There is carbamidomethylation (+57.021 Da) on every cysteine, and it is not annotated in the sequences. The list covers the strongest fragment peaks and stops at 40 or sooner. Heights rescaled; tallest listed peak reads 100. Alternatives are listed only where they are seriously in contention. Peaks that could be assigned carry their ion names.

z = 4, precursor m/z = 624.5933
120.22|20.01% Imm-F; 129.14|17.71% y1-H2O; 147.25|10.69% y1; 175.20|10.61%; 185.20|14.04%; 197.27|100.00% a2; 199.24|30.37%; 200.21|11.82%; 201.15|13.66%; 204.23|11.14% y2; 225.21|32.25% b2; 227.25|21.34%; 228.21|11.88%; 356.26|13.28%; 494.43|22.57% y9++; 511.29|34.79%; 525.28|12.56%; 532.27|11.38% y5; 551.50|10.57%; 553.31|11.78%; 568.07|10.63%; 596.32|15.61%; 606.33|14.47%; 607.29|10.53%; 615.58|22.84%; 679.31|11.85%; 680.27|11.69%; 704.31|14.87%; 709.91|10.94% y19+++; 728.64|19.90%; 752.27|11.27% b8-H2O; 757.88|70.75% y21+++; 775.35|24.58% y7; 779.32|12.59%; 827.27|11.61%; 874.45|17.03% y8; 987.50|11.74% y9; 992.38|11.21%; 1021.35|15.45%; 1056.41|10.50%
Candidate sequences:
* [+26.0157]-VVSGGTENHLFLLDLVDKNLTGK (35%)
* something unlisted (65%)
Observed mass: 2494.344 Da

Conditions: organism=Salmonella phage SPN3US. The protease used was trypsin. Source instrument: Orbitrap Fusion Lumos. Fragment m/z values are accurate only to about 0.5.